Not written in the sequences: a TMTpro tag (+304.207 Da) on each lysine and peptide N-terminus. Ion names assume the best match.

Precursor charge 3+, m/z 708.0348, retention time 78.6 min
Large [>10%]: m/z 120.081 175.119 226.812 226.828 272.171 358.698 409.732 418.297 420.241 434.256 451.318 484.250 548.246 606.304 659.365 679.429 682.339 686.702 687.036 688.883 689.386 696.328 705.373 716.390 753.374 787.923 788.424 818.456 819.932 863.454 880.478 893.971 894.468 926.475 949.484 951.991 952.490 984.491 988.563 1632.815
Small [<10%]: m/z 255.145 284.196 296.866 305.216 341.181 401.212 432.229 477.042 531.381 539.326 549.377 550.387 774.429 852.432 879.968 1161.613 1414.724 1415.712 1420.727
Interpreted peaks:
175.119 y1 +R
272.171 y2 +P
401.212 y3 +E
548.246 y4 +M(ox)
420.241 b1 +D
682.339 b3 +FD
753.374 b4 +A
787.923 b11++
255.145 y2-NH3
484.250 y4-CH4SO
696.328 y6-CH4SO
852.432 b12-H2O++
686.702 precursor-CH4SO+++
120.081 imm(F)
305.216 tag ion
687.036 precursor-CH4SO+++ 13C
788.424 b11++ 13C
Top hit: DFDALNILRPDM(ox)EPR - confident
Formula: C86[13C]7H149N23[15N]2O29S | Theoretical neutral mass: 2121.0849 Da | Error: -1.1 ppm | Backbone bonds with an ion: 7 of 14 | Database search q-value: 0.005 | Measured neutral mass: 2121.083 Da

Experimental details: Proteins were digested with trypsin. What were the spectra measured on? Orbitrap Fusion Lumos.